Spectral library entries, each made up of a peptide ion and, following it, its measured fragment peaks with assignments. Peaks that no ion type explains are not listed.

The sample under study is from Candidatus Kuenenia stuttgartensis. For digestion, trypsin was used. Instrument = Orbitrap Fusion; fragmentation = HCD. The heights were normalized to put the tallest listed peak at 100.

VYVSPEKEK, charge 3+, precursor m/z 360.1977
136.076 [100] imm(Y)
235.145 [54] a2
129.103 [34] y1-H2O
630.350 [23] y5
717.381 [20] y6
147.114 [12] y1
404.252 [11] y3
315.678 [11] y5++
263.140 [11] b2
258.146 [9] y2-H2O
276.157 [9] y2
533.296 [9] y4
484.242 [9] int PEKE
130.087 [8] y1-NH3
138.582 [7] y2++
ID confidence: 0.99

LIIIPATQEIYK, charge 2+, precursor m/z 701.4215
949.505 [100] y8
227.177 [62] b2
340.261 [38] b3
199.182 [32] a2
475.256 [18] y8++
1175.674 [15] y10
1062.589 [14] y9
640.334 [12] int PATQEI
527.249 [11] int PATQE
781.414 [6] y6
852.451 [5] y7
466.251 [3] y8-H2O++
931.494 [3] y8-H2O
552.306 [3] y4
425.351 [3] a4
398.206 [2] int PATQ
453.346 [2] b4
680.365 [2] y5
531.798 [2] y9++
310.178 [1] y2
423.263 [1] y3
169.098 [1] int PA
359.158 [1] int TQE
270.146 [1] int PAT
472.243 [1] int TQEI
147.114 [1] y1
371.195 [1] int QEI
ID confidence: 0.99